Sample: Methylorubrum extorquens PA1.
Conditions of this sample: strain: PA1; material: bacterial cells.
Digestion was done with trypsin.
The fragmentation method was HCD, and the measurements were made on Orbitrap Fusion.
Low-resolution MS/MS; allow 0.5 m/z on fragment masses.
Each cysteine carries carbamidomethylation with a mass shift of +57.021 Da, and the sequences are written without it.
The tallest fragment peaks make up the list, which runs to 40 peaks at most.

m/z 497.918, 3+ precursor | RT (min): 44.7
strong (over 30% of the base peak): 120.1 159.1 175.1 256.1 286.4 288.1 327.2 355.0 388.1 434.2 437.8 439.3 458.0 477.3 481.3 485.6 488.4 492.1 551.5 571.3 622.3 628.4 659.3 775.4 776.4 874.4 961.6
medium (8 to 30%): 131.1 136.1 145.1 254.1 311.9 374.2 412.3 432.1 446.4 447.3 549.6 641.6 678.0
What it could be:
1. TGTGTLSVFGHQMR | 99%
Explained intensity: 47% | From protein: Thymidylate synthase (thyA, B7KQG2) | Protein's organism: Methylorubrum extorquens | Order taken from the database: T1-G2, T3-L6, Q12-M13
Labelled peaks:
F immonium 120.1
a2 131.1
b2 159.1
y1 175.1
y4(2+) 286.4
y3 434.2
y7(2+) 437.8
y8(2+) 481.3
p-18(3+) 492.1
y4 571.3
y5 628.4
b13(2+) 659.3
y6 775.4
y6 M+1 776.4
y7 874.4
y8 961.6